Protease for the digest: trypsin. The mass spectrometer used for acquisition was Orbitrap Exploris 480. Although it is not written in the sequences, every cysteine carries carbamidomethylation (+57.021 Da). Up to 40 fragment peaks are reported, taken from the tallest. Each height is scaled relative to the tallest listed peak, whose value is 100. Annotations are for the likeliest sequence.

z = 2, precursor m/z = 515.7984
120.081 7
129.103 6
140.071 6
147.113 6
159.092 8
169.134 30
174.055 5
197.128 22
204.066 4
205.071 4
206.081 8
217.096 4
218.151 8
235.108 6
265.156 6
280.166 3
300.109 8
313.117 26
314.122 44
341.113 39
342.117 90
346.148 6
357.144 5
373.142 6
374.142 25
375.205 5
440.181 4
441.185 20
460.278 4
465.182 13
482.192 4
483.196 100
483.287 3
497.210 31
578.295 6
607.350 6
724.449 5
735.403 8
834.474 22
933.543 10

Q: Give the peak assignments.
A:
y1: 147.11
y2: 218.15
y4: 460.28
y5: 607.35
y6: 735.40
y7: 834.47
y8: 933.54
b2: 197.13
y1-H2O: 129.10
a2: 169.13
imm F: 120.08

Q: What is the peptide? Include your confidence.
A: PVVQFLEAK (confidence 0.99)

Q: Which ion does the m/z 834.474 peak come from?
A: The peak at m/z 834.474 is assigned to y7, which represents the last 7 residues (VQFLEAK), charge 1+.

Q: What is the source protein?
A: 5-methyltetrahydropteroyltriglutamate--homocysteine S-methyltransferase (AO090023000837, Q2UGH7, Aspergillus oryzae), residues 148 to 156.

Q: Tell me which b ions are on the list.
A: b2.

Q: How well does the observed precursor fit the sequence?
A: Expected m/z 515.8002; deviation -3.5 ppm.